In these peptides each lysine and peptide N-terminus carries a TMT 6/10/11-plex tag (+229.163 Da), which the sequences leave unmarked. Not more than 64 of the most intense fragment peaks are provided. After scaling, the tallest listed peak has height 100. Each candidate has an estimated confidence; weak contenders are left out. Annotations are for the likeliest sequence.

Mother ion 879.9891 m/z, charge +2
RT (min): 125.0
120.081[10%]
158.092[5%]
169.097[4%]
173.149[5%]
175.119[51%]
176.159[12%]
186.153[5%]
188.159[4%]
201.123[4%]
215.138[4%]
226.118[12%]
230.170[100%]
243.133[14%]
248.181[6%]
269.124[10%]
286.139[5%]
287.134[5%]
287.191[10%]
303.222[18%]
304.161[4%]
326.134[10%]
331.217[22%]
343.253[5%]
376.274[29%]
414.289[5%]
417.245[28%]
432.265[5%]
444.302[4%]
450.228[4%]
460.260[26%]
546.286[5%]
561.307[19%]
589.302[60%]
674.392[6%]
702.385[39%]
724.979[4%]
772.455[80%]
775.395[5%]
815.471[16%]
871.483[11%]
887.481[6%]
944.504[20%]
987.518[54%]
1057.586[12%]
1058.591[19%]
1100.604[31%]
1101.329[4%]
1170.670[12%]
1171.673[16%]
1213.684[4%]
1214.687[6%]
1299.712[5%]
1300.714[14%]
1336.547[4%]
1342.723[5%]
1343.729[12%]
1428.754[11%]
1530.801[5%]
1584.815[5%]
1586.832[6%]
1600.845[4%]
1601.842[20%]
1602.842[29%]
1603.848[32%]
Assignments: y_1 at 175.119; y_2 at 304.161; y_3 at 417.245; y_4 at 546.286; y_6 at 772.455; y_7 at 887.481; y_8 at 944.504; y_9 at 1057.586; y_10 at 1170.670; y_11 at 1299.712; y_12 at 1428.754; b_1 at 331.217; b_2 at 460.260; b_3 at 589.302; b_4 at 702.385; b_5 at 815.471; b_7 at 987.518; b_8 at 1100.604; b_9 at 1213.684; b_10 at 1342.723; y_1-NH3 at 158.092; y_2-NH3 at 287.134; a_1 at 303.222; a_2 at 432.265; a_3 at 561.307; a_4 at 674.392; int EI-CO at 215.138; int EI at 243.133; int LGD at 286.139; intact tag at 230.170; y_10 M+1 at 1171.673
Hits: {"TEEILGDLLEIER": "99%"}
Calculated monoisotopic mass: 1757.9614 Da | Protein match: Cleavage and polyadenylation specificity factor subunit 1 (Cpsf160, Q9V726) | Species: Drosophila melanogaster | Precursor neutral mass: 1757.964 Da

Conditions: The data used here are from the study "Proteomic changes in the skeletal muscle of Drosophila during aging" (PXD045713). Biological source: Drosophila melanogaster. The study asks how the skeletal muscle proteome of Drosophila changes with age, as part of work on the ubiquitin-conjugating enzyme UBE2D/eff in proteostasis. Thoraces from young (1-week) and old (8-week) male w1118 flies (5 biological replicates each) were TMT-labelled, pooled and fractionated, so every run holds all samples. Conditions of this sample: run type: fraction series; strain: w1118; material: thorax (skeletal muscle), male; mixed conditions: age 1 week and 8 weeks; fraction: 10. The digesting enzyme was trypsin. The measurements used Orbitrap Fusion as the mass spectrometer and HCD for fragmentation.